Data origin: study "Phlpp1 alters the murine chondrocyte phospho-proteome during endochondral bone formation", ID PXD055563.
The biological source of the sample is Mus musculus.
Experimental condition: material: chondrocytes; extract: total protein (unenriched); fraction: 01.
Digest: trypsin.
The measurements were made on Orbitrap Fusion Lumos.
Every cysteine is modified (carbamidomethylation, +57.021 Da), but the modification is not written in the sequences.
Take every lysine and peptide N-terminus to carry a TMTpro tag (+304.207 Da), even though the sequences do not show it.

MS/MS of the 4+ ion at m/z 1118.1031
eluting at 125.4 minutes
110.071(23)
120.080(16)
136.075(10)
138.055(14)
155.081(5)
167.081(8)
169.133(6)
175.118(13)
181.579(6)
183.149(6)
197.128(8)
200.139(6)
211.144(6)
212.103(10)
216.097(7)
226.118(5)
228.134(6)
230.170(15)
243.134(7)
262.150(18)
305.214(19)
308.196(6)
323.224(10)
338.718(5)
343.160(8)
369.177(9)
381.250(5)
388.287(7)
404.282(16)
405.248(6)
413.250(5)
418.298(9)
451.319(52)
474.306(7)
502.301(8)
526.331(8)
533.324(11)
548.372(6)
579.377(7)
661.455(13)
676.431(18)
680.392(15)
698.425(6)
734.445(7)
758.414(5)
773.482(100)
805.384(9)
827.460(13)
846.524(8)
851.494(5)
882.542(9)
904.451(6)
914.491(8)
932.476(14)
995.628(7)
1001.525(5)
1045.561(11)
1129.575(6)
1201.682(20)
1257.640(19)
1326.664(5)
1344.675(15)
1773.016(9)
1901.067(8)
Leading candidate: VEFFSSQQSPSAALGQPPPPLPVIALPGVDDSYPPQK, probability 90%
Modified residues: only the fixed ones; Monoisotopic mass: 4468.3815 Da; Backbone bonds with an ion: 13 of 36; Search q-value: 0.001; Protein's organism: Mus musculus; Measured neutral mass: 4468.383 Da; Residues the ladder does not order: P10-Y33
Labelled peaks:
110.071(23) none
120.080(16) imm. F
136.075(10) imm. Y
138.055(14) none
155.081(5) int PG
167.081(8) none
169.133(6) int PV-CO
175.118(13) none
181.579(6) none
183.149(6) int PL-CO
197.128(8) int PV
200.139(6) none
211.144(6) int PL
212.103(10) none
216.097(7) int SQ
226.118(5) int QP
228.134(6) none
230.170(15) none
243.134(7) none
262.150(18) none
305.214(19) tag ion
308.196(6) int PPL
323.224(10) none
338.718(5) y_3++
343.160(8) int SPSA
369.177(9) int PGVD
381.250(5) int PVIA
388.287(7) none
404.282(16) b_1+
405.248(6) int PPPL
413.250(5) none
418.298(9) none
451.319(52) y_1+
474.306(7) none
502.301(8) int PPPPL
526.331(8) none
533.324(11) b_2+
548.372(6) none
579.377(7) y_2+
661.455(13) none
676.431(18) y_3+
680.392(15) b_3+
698.425(6) none
734.445(7) none
758.414(5) none
773.482(100) y_4+
805.384(9) none
827.460(13) b_4+
846.524(8) none
851.494(5) none
882.542(9) none
904.451(6) none
914.491(8) b_5+
932.476(14) none
995.628(7) none
1001.525(5) b_6+
1045.561(11) none
1129.575(6) b_7+
1201.682(20) none
1257.640(19) b_8+
1326.664(5) b_9-H2O+
1344.675(15) b_9+
1773.016(9) none
1901.067(8) none